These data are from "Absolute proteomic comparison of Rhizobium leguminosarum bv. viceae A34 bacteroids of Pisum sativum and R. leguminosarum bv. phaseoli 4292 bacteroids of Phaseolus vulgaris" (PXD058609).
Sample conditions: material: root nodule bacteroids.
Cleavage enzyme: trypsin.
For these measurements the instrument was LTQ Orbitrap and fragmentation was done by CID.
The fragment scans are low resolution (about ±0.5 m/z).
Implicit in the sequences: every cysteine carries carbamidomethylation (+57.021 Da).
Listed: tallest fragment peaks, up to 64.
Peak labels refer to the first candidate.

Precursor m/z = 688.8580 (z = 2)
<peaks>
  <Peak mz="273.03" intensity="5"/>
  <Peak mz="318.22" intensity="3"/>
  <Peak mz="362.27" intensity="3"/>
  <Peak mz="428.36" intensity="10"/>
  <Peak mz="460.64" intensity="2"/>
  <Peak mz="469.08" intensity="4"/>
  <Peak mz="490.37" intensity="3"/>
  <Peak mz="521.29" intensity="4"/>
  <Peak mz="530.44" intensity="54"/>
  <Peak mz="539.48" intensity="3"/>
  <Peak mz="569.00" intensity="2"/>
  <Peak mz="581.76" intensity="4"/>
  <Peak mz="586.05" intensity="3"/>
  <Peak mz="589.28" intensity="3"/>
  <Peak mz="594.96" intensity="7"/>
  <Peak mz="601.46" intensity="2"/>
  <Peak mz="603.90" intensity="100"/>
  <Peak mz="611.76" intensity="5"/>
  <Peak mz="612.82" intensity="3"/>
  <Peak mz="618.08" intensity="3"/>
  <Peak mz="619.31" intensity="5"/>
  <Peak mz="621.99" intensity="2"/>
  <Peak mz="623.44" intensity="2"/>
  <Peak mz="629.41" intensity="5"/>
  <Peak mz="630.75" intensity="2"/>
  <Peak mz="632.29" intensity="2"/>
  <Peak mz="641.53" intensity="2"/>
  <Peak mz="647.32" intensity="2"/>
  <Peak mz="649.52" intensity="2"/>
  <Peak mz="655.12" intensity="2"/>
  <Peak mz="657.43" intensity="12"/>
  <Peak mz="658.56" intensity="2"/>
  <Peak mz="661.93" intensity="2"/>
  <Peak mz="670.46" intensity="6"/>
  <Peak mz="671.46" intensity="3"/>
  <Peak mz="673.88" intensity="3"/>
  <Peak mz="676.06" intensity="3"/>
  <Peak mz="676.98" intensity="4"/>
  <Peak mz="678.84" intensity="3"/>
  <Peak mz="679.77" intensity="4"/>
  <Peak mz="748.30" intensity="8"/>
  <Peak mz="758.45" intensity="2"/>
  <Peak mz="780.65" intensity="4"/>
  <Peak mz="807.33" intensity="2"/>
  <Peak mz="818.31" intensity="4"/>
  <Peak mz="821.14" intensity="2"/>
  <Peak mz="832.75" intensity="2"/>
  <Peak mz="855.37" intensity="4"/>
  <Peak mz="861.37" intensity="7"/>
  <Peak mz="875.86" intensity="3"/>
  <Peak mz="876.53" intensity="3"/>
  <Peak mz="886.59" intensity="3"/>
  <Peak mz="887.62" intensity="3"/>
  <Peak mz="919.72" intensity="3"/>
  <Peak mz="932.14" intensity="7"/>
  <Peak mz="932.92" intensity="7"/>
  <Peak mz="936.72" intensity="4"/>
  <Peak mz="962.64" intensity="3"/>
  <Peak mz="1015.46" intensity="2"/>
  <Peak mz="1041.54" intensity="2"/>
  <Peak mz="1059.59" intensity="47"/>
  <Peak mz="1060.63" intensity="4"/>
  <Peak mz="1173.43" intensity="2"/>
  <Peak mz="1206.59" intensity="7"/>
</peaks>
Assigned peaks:
y4	362.27
y5	490.37
y6	619.31
y7	748.30
y8	861.37
y10	1059.59
y10 2+	530.44
y11	1206.59
y11 2+	603.90
b3	318.22
b6	629.41
b7	758.45
b9	1015.46
y10-H2O	1041.54
y10 isotope	1060.63
Best hit: AVFPTLEEQSAGK
Confidence: 99%
Next best: none close
Calculated mass: 1375.6983 Da | Precursor error: +2.3 ppm | Bond coverage: 7 of 12 | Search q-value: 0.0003 | Order taken from the database: A1-V2, P4-T5, S10-K13